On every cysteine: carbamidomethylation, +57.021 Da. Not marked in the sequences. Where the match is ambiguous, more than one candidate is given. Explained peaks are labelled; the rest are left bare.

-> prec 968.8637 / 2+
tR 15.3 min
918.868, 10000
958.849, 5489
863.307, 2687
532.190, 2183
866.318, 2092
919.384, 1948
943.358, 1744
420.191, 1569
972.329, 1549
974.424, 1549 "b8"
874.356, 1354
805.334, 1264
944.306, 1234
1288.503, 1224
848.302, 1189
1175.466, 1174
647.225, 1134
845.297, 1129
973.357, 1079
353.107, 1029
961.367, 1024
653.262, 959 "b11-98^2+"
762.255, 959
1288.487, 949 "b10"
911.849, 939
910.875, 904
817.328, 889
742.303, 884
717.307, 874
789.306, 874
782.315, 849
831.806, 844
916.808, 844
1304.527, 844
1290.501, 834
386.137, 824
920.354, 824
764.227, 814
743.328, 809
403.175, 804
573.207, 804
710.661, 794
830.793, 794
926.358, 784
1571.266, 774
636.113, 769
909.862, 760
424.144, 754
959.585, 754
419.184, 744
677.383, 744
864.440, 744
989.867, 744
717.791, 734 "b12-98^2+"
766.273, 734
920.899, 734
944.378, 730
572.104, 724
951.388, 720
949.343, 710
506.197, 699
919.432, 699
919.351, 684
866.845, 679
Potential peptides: {"VVIDGS[Phospho]WHS[Phospho]FDEDDR": "90%"}
Molecular formula: C77H111N21O34P2
Monoisotopic mass: 1935.7078 Da
Share of listed intensity explained: 5%
Backbone bonds with an ion: 2 of 14
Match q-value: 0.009
Species: Homo sapiens
Precursor neutral mass: 1935.713 Da
Residues the ladder does not order: V1-H8, S9-F10, D11-R15

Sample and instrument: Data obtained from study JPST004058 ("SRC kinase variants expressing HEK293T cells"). Species: Homo sapiens. Experimental condition: strain: HEK293T; material: cell lysate; extract: TiO2 phosphopeptide enrichment. The sample was digested using trypsin.